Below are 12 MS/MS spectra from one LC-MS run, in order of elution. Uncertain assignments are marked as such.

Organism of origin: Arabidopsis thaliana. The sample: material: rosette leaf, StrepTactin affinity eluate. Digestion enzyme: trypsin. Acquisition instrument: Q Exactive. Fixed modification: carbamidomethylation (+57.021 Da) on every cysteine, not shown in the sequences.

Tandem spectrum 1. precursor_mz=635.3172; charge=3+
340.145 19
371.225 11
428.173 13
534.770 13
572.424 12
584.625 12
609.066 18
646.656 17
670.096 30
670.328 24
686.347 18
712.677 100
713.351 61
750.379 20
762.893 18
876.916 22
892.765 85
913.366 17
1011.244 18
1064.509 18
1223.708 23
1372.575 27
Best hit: not identified
Measured neutral mass: 1902.930 Da

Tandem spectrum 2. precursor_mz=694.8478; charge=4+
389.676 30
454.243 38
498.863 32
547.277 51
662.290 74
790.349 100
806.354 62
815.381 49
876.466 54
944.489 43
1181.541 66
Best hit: IGLKHEDNIQPTHTTTTVQDDAWR (confidence 0.60); something else (confidence 0.40)
Measured neutral mass: 2775.362 Da
Labelled peaks: 790.35 -> y6, 662.29 -> y5, 944.49 -> b17 2+, 454.24 -> b8 2+

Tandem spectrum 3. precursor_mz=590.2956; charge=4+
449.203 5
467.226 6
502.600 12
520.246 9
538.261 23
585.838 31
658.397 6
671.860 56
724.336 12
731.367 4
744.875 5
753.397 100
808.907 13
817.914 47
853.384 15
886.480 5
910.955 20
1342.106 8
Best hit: HIDTAWEYGDQREVGQGIKR (confidence 0.90)
Formula: C102H156N32O33; Calculated monoisotopic mass: 2357.1513 Da; Matched intensity: 94%; Backbone bonds with an ion: 7 of 19; Measured neutral mass: 2357.153 Da
Labelled peaks: 753.40 -> y13 2+, 671.86 -> y12 2+, 817.91 -> y14 2+, 585.84 -> y10 2+, 538.26 -> b5, 910.96 -> y15 2+, 853.38 -> b7, 808.91 -> y14-H2O 2+, 502.60 -> y13 3+, 724.34 -> b6, 520.25 -> b5-H2O, 467.23 -> b4, 658.40 -> y6, 744.88 -> y13-NH3 2+

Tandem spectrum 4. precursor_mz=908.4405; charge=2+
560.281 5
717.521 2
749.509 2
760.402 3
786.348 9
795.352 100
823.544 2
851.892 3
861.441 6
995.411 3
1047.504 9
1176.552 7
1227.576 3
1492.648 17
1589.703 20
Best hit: ILPGGSDEGETSIEQAGR (confidence 0.90)
Formula: C74H122N22O31; Calculated monoisotopic mass: 1814.8646 Da; Matched intensity: 94%; Backbone bonds with an ion: 8 of 17; Measured neutral mass: 1814.866 Da
Labelled peaks: 795.35 -> y16 2+, 1589.70 -> y16, 1492.65 -> y15, 786.35 -> y16-H2O 2+, 1047.50 -> y10, 1176.55 -> y11, 861.44 -> y8, 560.28 -> y5, 760.40 -> y7, 851.89 -> y17 2+

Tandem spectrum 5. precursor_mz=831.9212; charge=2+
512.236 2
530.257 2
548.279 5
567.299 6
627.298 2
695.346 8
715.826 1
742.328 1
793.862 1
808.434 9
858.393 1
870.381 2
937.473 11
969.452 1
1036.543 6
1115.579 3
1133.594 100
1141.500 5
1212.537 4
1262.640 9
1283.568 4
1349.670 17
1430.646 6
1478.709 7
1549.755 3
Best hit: IAESEPVELFSSAQR (confidence 0.99)
Formula: C72H115N19O26; Calculated monoisotopic mass: 1661.8261 Da; Matched intensity: 85%; Backbone bonds with an ion: 10 of 14; Measured neutral mass: 1661.828 Da
Labelled peaks: 1133.59 -> y10, 1349.67 -> y12, 937.47 -> y8, 1262.64 -> y11, 808.43 -> y7, 695.35 -> y6, 1478.71 -> y13, 567.30 -> y10 2+, 1036.54 -> y9, 548.28 -> y5, 1549.76 -> y14, 627.30 -> b6, 512.24 -> b5-H2O
Further peaks fit a co-eluting peptide: EGTSNTSVEGVFAAGDVQDHEWR, 3+, precursor 831.04. Ions: 742.33 -> y5, 870.38 -> y6, 969.45 -> y7, 1141.50 -> y9, 1212.54 -> y10, 1430.65 -> y12

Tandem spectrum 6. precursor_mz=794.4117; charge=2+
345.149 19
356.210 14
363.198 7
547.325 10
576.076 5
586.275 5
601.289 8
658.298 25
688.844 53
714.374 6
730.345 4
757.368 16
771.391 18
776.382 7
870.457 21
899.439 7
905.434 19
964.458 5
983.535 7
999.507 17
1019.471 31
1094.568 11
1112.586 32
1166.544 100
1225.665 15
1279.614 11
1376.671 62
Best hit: not identified
Measured neutral mass: 1586.809 Da

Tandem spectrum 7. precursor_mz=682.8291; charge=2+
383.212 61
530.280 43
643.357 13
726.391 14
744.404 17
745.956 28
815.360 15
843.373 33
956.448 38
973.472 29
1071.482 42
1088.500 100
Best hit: YLDGPDPGFVER (confidence 0.80); something else (confidence 0.20)
Measured neutral mass: 1363.644 Da
Labelled peaks: 1088.50 -> y10, 1071.48 -> y10-NH3, 956.45 -> y9-NH3, 973.47 -> y9, 815.36 -> b8

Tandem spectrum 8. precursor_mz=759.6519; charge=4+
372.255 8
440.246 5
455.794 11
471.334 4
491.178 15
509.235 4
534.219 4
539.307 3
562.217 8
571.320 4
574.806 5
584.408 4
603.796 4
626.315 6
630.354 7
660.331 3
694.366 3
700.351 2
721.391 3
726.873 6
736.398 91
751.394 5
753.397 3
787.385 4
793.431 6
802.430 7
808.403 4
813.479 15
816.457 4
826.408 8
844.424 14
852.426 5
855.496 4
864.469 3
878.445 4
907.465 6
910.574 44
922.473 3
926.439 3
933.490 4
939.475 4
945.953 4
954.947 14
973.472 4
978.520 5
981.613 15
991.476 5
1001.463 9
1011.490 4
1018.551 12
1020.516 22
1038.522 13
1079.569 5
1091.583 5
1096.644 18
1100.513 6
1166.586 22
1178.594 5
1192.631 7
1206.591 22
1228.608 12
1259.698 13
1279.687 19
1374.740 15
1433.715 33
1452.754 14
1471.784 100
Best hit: EGVSTAVSHGLWLNIPDYDAPTQLVKPK (confidence 0.90)
Formula: C138H215N35O42; Calculated monoisotopic mass: 3034.5764 Da; Matched intensity: 61%; Backbone bonds with an ion: 10 of 27; Measured neutral mass: 3034.578 Da
Labelled peaks: 1471.78 -> y13, 736.40 -> y13 2+, 910.57 -> y8, 1433.72 -> b14-H2O, 1206.59 -> b12-H2O, 1020.52 -> b11-H2O, 1096.64 -> y10, 1374.74 -> y12, 491.18 -> int PDYD, 981.61 -> y9, 1038.52 -> b11, 1259.70 -> y11, 455.79 -> y8 2+, 372.26 -> y3, 562.22 -> int PDYDA, 630.35 -> y11 2+, 626.32 -> b7-H2O, 584.41 -> y5, 471.33 -> y4, 603.80 -> b12-H2O 2+, 660.33 -> b13-H2O 2+

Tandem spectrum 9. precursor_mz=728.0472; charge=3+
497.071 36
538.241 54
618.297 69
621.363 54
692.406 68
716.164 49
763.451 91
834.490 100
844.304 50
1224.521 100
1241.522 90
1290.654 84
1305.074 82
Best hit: AHPGSDVAGETAAALAAASIVFR (confidence 0.60); something else (confidence 0.40)
Measured neutral mass: 2181.120 Da
Labelled peaks: 834.49 -> y8, 763.45 -> y7, 618.30 -> b14 2+, 692.41 -> y6, 621.36 -> y5, 538.24 -> b12-H2O 2+

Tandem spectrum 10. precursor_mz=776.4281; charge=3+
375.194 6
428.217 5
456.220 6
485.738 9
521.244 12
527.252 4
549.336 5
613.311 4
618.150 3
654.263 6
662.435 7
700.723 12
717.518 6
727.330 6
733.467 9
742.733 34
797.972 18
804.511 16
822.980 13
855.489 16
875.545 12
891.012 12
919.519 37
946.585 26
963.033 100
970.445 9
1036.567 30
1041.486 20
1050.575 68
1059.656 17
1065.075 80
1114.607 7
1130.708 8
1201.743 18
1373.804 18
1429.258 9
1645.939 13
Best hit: NIPGSDVAAETAAALAAAAIVFRK (confidence 0.90)
Formula: C103H171N29O32; Calculated monoisotopic mass: 2326.2645 Da; Matched intensity: 30%; Backbone bonds with an ion: 10 of 23; Measured neutral mass: 2326.262 Da
Labelled peaks: 1050.58 -> y22 2+, 946.59 -> y9, 1201.74 -> y12, 1059.66 -> y10, 804.51 -> y7, 822.98 -> y17 2+, 875.55 -> y8, 700.72 -> y22 3+, 733.47 -> y6, 1130.71 -> y11, 662.44 -> y5

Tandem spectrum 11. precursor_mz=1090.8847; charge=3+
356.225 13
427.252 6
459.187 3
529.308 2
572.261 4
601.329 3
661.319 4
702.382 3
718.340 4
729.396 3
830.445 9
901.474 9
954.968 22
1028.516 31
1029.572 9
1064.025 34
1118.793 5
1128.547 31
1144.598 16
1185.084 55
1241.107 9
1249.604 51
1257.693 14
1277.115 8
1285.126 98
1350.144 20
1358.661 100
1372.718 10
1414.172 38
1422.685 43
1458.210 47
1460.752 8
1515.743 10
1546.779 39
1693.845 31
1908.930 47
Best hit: LELAQFAELEAFSQFSSDLDKATQNQLAR (confidence 0.99)
Formula: C144H224N38O49; Calculated monoisotopic mass: 3269.6204 Da; Matched intensity: 94%; Backbone bonds with an ion: 18 of 28; Measured neutral mass: 3269.632 Da
Labelled peaks: 1358.66 -> y24 2+, 1285.13 -> y23 2+, 1185.08 -> y21 2+, 1249.60 -> y22 2+, 1908.93 -> y17, 1458.21 -> y26 2+, 1422.69 -> y25 2+, 1546.78 -> y14, 1414.17 -> y25-NH3 2+, 1064.03 -> y19 2+, 1693.85 -> y15, 1128.55 -> y20 2+, 1028.52 -> y18 2+, 954.97 -> y17 2+, 1350.14 -> y24-NH3 2+, 1144.60 -> b10, 1257.69 -> y11, 356.23 -> b3, 1372.72 -> y12, 1241.11 -> y22-NH3 2+, 901.47 -> y8, 830.45 -> y7, 1029.57 -> y9, 427.25 -> b4, 702.38 -> b6, 729.40 -> y6

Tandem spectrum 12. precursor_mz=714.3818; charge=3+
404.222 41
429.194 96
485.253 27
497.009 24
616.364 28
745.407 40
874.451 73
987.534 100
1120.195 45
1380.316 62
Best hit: EIATVQQAAELIEELVQEK (confidence 0.60); something else (confidence 0.40)
Measured neutral mass: 2140.124 Da
Labelled peaks: 987.53 -> y8, 874.45 -> y7, 745.41 -> y6, 616.36 -> y5